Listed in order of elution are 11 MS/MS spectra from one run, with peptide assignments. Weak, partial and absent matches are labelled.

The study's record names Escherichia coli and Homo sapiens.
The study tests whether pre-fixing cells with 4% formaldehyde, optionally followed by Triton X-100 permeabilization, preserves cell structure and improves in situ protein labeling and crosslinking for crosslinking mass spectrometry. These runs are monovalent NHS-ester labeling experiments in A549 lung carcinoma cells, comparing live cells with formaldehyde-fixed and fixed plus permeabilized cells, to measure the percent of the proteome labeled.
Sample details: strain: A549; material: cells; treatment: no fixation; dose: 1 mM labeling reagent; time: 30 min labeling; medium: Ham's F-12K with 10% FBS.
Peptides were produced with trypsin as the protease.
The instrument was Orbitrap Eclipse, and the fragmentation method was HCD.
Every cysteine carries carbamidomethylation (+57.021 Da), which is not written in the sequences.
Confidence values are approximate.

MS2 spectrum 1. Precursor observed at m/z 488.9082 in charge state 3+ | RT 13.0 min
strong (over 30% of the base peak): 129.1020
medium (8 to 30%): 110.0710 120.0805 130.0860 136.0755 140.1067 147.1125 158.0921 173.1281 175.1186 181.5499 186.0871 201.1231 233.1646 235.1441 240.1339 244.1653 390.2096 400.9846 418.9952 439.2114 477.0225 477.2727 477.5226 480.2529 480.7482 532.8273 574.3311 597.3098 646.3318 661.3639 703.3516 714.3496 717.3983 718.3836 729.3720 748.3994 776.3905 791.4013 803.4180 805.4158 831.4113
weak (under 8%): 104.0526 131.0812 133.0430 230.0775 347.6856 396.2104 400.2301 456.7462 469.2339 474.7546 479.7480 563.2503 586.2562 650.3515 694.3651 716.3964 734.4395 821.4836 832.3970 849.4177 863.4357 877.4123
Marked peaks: y1+ = 175.1186; y3+ = 390.2096; y4+ = 574.3311; y5+ = 661.3639; y6+ = 718.3836; y7+ = 805.4158; b5+ = 563.2503; y1-NH3+ = 158.0921; Imm-M = 104.0526
Rank 1: MKESSPSGSK[Propionyl]SQR (confidence 0.40)

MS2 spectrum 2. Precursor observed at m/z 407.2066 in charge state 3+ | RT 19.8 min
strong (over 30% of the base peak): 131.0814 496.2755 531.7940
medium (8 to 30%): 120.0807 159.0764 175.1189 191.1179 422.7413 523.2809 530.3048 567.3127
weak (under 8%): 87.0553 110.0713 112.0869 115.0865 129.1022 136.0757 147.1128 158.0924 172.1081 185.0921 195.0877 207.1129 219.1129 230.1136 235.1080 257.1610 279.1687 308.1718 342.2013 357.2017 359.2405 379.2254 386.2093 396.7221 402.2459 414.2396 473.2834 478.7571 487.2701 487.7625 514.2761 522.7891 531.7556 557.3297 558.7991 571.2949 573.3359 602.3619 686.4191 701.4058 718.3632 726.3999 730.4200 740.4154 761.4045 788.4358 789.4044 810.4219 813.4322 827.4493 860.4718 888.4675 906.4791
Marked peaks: y1+ = 175.1189; y2+ = 359.2405; y4+ = 602.3619; y5+ = 730.4200; y6++ = 414.2396; y1-NH3+ = 158.0924; y5-NH3++ = 357.2017; a1+ = 87.0553; Imm-R-NH3 = 112.0869; Imm-Y = 136.0757
Rank 1: NYDPQKDK[Propionyl]R (confidence 0.40)

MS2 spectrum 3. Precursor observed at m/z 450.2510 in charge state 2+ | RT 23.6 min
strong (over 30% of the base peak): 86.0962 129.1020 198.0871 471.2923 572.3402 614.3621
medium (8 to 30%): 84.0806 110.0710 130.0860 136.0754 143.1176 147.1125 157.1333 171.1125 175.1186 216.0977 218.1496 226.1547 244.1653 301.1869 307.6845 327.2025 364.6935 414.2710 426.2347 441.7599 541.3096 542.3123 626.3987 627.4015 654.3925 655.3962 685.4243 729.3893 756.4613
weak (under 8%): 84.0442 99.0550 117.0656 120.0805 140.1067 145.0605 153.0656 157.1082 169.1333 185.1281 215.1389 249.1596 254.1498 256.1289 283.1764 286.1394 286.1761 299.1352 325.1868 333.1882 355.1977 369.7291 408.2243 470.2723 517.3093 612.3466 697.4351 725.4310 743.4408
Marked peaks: y1+ = 175.1186; y3+ = 333.1882; y4+ = 517.3093; y5+ = 614.3621; y5++ = 307.6845; y6+ = 729.3893; b2+ = 171.1125; b3+ = 286.1394; y1-H2O+ = 157.1082; a2+ = 143.1176
Rank 1: AVDPK[Propionyl]TGR (confidence 0.40)

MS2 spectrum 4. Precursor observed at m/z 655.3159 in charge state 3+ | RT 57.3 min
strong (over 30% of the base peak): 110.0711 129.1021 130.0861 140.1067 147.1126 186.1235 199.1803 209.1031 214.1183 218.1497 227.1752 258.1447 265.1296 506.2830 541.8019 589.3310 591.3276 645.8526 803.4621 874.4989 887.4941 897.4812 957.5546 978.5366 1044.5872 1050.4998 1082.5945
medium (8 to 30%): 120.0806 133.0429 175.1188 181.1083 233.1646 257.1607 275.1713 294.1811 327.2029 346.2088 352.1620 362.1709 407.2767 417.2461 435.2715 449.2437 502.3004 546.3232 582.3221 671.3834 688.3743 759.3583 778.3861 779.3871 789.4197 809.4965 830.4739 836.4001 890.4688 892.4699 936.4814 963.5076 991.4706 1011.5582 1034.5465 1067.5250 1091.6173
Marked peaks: y1+ = 147.1126; y2+ = 275.1713; y5+ = 502.3004; y6+ = 589.3310; y8+ = 830.4739; y9+ = 887.4941; b2+ = 214.1183; b3+ = 327.2029; y1-H2O+ = 129.1021; y1-NH3+ = 130.0861; y2-H2O+ = 257.1607; y2-NH3+ = 258.1447; a2+ = 186.1235; Imm-C(cam) = 133.0429
Rank 1: NVLCSACSGQGGK[Propionyl]SGAVQK (confidence 0.40)

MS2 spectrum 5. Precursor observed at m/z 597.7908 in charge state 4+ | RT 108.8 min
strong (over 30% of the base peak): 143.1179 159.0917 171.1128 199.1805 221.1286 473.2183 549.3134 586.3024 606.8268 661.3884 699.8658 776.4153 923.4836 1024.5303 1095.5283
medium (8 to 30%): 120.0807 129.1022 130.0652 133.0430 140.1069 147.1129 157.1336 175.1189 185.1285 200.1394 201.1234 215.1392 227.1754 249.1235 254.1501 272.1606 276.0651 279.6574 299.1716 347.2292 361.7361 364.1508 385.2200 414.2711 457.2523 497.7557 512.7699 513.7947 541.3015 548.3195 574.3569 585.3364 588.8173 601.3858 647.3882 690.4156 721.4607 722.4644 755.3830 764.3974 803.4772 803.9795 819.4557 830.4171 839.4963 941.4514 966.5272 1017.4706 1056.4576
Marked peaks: y1+ = 175.1189; y8++ = 457.2523; y9++ = 513.7947; y10++ = 549.3134; y11++ = 606.8268; y12++ = 699.8658; b3+ = 473.2183; b4+ = 586.3024; y13-NH3++ = 755.3830; a1+ = 133.0430; Imm-W = 159.0917
Rank 1: CQK[Propionyl]ICDQWDALGSLTHSRR isolated at M+1 (confidence 0.90)
Mods: propionylation on K3
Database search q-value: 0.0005
Taxon: Homo sapiens

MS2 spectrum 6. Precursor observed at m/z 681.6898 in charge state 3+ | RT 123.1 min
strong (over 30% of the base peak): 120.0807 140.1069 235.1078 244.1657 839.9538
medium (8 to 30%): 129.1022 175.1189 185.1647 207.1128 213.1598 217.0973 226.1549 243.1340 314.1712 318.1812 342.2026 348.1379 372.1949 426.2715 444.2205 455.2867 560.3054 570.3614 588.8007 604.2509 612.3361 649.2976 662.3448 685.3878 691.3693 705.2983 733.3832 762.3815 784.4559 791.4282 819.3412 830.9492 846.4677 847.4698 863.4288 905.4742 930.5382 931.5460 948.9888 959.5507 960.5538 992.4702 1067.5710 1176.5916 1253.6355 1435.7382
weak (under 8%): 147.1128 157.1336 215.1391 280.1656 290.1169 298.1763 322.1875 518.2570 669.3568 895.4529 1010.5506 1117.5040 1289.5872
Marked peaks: y1+ = 175.1189; y4+ = 444.2205; y5+ = 604.2509; y6+ = 705.2983; y7+ = 819.3412; y9+ = 1117.5040; y11+ = 1289.5872; b2+ = 213.1598; b3+ = 342.2026; b4+ = 455.2867; a2+ = 185.1647
Rank 1: VLELVSITANK[Propionyl]NTCPGDR (confidence 0.90)
Mods: propionylation on K11
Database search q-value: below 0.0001
Taxon: Homo sapiens

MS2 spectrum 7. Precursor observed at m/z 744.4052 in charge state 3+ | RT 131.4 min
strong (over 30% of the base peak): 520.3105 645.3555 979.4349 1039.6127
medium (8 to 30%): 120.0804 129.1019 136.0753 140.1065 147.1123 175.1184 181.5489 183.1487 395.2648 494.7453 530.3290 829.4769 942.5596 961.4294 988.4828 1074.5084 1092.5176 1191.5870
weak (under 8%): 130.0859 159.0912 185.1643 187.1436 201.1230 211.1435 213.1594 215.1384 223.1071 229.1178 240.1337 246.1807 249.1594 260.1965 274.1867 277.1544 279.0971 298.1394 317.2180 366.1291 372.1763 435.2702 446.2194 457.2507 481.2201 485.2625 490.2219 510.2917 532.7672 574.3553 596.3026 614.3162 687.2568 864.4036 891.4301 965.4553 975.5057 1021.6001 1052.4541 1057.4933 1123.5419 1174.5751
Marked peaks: y1+ = 147.1123; y2+ = 260.1965; y3+ = 317.2180; y6+ = 530.3290; y7+ = 645.3555; y8+ = 829.4769; y9+ = 942.5596; y10+ = 1039.6127; y10++ = 520.3105; b5+ = 614.3162; b7+ = 864.4036; b8+ = 979.4349; b8++ = 490.2219; b9+ = 1092.5176; b10+ = 1191.5870; b10++ = 596.3026; y1-H2O+ = 129.1019; y1-NH3+ = 130.0859; b2-H2O+ = 240.1337; b8-H2O+ = 961.4294; b8-H2O++ = 481.2201; b9-H2O+ = 1074.5084; int(PL-CO) = 183.1487; int(LV-CO) = 185.1643; int(LS) = 201.1230; int(PL) = 211.1435; int(LV) = 213.1594; int(DL) = 229.1178; int(YD) = 279.0971; int(SYD) = 366.1291; int(PLK[Propionyl]) = 395.2648; int(PLK[Propionyl]N[Deamidated]) = 510.2917; Imm-Y = 136.0753
Rank 1: EKENLSYDLVPLK[Propionyl]N[Deamidated]GGVGIK isolated at M+1 (confidence 0.40)

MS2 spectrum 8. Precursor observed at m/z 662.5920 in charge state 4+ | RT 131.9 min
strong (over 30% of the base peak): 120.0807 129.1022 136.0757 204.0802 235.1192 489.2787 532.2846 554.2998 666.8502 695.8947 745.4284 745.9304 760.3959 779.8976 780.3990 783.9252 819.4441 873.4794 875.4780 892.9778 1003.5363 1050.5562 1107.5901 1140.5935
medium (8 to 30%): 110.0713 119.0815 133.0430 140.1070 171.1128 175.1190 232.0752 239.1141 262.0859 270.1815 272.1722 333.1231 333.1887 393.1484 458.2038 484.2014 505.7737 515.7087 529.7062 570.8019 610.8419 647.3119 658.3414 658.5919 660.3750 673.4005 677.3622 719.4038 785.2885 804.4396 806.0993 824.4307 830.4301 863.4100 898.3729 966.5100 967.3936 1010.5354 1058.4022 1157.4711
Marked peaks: y1+ = 175.1190; y3+ = 333.1887; y5+ = 489.2787; y6+ = 673.4005; y7+ = 804.4396; y8+ = 875.4780; y9+ = 1003.5363; y10+ = 1140.5935; y10++ = 570.8019; y12++ = 719.4038; y13++ = 783.9252; y14++ = 819.4441; y15++ = 892.9778; y16++ = 966.5100; y18++ = 1050.5562; y21+++ = 806.0993; b2+ = 232.0752; b3+ = 333.1231; b8+ = 863.4100; a1+ = 133.0430; a2+ = 204.0802; prec-NH3++++ = 658.3414; Imm-H = 110.0713; Imm-F = 120.0807; prec-NH3++++ M+1 = 658.5919
Rank 1: CATSKPAFFAEK[Propionyl]LHQAMK[Propionyl]GVGTR (confidence 0.85)
Mods: propionylation on K12 and propionylation on K18
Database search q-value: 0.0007
Taxon: Homo sapiens

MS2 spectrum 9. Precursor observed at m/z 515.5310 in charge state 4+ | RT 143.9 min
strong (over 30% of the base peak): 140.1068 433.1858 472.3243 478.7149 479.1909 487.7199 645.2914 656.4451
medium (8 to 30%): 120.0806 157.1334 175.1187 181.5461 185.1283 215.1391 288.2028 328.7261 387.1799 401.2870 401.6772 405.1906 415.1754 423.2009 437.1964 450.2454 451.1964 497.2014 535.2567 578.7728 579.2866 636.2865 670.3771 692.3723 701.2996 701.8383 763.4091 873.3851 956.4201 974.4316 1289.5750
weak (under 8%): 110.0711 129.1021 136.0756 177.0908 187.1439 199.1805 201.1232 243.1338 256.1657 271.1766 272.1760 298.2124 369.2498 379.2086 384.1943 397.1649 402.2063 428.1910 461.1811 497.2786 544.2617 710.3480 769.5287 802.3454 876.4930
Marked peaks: y1+ = 175.1187; y2+ = 288.2028; y3+ = 401.2870; y4+ = 472.3243; y5+ = 656.4451; y5++ = 328.7261; y6+ = 769.5287; b5+ = 701.2996; b6+ = 802.3454; b6++ = 401.6772; b7+ = 873.3851; b7++ = 437.1964; b8+ = 974.4316; b8++ = 487.7199; b9++ = 544.2617; b11+ = 1289.5750; b11++ = 645.2914; b12++ = 701.8383; y2-NH3+ = 271.1766; b7-H2O++ = 428.1910; b8-H2O+ = 956.4201; b8-H2O++ = 478.7149; b9-H2O++ = 535.2567; b10-H2O++ = 578.7728; b11-H2O++ = 636.2865; int(AL-CO) = 157.1334; int(AL) = 185.1283; int(TL-CO) = 187.1439; int(LS) = 201.1232; int(TL) = 215.1391; int(K[Propionyl]A) = 256.1657; int(IK[Propionyl]) = 298.2124; int(IK[Propionyl]A) = 369.2498; Imm-H = 110.0711; Imm-Y = 136.0756
Rank 1: HRDYETATLSDIK[Propionyl]ALIR isolated at M+1 (confidence 0.90)
Mods: propionylation on K13
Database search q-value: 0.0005
Taxon: Homo sapiens

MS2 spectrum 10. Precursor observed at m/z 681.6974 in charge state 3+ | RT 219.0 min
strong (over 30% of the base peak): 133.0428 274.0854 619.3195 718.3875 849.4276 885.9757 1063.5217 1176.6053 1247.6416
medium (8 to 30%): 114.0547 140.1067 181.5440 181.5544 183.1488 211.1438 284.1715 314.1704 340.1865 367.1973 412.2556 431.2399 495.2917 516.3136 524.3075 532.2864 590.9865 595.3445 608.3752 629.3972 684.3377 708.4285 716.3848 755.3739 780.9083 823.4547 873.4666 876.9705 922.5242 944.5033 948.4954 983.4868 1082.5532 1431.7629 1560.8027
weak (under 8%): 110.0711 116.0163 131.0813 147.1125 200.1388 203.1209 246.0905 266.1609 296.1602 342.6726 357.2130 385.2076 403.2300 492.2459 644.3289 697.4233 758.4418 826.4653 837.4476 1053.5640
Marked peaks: y1+ = 147.1125; y4+ = 403.2300; y5+ = 516.3136; y6+ = 629.3972; y7+ = 758.4418; y8+ = 873.4666; y9+ = 944.5033; b3+ = 412.2556; b6+ = 697.4233; b7+ = 826.4653; b4-H2O+ = 495.2917; b5-H2O+ = 608.3752; b9-NH3+ = 1082.5532; a2+ = 200.1388; Imm-C(cam) = 133.0428
Rank 1: NIK[Propionyl]TIAECLADELINAAK (confidence 0.40)

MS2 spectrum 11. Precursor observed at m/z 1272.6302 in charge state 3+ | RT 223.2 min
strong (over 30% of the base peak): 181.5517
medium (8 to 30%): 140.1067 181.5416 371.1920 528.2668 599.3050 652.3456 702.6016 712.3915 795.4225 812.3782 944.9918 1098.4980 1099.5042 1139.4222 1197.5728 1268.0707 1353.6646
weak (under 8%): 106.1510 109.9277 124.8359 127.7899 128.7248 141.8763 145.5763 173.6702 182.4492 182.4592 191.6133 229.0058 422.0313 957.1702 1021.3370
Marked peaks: y6+ = 652.3456; y7+ = 812.3782; y10+ = 1098.4980; y11+ = 1197.5728; y13+ = 1353.6646; b4+ = 528.2668; b5+ = 599.3050; b6+ = 712.3915; b7-H2O+ = 795.4225; int(DK[Propionyl]A) = 371.1920; y10+ M+1 = 1099.5042
Rank 1: DIDK[Propionyl]AITISSALQAGTVWVNCYGVVSAQCPFGGFK (confidence 0.40)